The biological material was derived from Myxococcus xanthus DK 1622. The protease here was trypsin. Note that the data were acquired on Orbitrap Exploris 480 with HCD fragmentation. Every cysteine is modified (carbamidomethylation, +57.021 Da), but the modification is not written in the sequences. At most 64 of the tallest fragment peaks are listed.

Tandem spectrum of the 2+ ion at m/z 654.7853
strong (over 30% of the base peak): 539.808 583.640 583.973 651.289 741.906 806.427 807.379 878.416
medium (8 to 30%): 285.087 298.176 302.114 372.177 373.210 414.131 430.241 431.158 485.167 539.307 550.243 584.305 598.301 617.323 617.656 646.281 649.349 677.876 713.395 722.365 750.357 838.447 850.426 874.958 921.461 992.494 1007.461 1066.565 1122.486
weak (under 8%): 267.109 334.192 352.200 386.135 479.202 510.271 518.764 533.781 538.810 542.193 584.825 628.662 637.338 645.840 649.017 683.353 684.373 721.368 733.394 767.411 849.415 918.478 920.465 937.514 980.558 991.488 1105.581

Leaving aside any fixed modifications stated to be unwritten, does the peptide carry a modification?
No, there is none to report.

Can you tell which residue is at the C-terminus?
Arginine, written R.

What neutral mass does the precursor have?
The m/z less the proton mass (1.00728), all multiplied by 2, is 1307.556 Da.

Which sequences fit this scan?
WDEAGVTACSGR
Match probability: 0.99

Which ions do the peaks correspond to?
| m/z | ion |
|---|---|
| 807.379 | y8 |
| 651.289 | y6 |
| 878.416 | y9 |
| 1007.461 | y10 |
| 302.114 | b2 |
| 1122.486 | y11 |
| 550.243 | y5 |
| 750.357 | y7 |
| 431.158 | b3 |
| 479.202 | y4 |

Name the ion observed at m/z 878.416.
Ion y9 is the peak at m/z 878.416: the last 9 residues (AGVTACSGR), charge 1+.

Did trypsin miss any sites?
None present.